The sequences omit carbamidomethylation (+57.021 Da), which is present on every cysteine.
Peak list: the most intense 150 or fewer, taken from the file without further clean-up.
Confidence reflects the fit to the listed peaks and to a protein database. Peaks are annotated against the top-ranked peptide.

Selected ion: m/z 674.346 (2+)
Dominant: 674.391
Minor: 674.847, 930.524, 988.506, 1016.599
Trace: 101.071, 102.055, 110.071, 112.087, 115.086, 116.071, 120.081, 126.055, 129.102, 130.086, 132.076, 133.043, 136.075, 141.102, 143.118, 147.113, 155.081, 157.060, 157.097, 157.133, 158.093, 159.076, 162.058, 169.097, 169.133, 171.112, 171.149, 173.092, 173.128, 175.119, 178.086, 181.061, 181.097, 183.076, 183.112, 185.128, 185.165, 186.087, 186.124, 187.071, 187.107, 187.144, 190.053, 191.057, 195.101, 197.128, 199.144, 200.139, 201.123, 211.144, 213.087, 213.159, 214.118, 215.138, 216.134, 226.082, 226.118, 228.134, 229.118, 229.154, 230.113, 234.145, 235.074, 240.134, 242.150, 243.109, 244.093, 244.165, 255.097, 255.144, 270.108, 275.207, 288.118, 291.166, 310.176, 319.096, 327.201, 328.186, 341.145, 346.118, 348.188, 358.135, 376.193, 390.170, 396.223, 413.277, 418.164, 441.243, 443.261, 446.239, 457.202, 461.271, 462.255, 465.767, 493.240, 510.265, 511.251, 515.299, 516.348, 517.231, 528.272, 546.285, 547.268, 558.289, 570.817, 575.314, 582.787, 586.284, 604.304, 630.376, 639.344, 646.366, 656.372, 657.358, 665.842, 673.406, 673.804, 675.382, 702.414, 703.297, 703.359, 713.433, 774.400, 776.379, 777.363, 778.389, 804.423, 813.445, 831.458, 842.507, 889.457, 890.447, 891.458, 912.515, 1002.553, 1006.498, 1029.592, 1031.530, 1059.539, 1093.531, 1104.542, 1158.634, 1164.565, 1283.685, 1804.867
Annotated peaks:
ion	m/z
imm Q	101.07
imm E	102.06
y1-H2O	129.10
y1-NH3	130.09
y1	147.11
a1	162.06
b1	190.05
b1 M+1	191.06
b2-CH4SO	255.10
y2	275.21
int EVV-H2O	310.18
b2	319.10
int EVV	328.19
a3	390.17
b3	418.16
y8++	465.77
y9++	515.30
y4	516.35
b4	517.23
y10-H2O++	570.82
y6	702.41
b6	703.30
y7-H2O	813.45
y7	831.46
y8-H2O	912.52
y8	930.52
y9	1029.59
y10	1158.63
Assignment: [Acetyl]-M[Oxidation]EVVEGEQLKK
Conf.: high
Modified residues: acetylation on the N-terminus and oxidation on M1 | Monoisotopic mass: 1346.6752 Da | Share of listed intensity explained: 16% | Bond coverage: 9 of 10 | Measured neutral mass: 1346.677 Da

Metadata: Material from Nicotiana benthamiana was analysed. Recorded for this sample: material: leaf nuclear fractions and isolated Cajal bodies; extract: fluorescence-activated sorted nuclei and particles, crosslink reversed; method: label-free, Orbitrap Exploris 480, top20 HCD; pooled peak list. The protein sample was treated with trypsin for digestion. Fragment m/z values are singly charged equivalents where a charge could be assigned, and as recorded otherwise.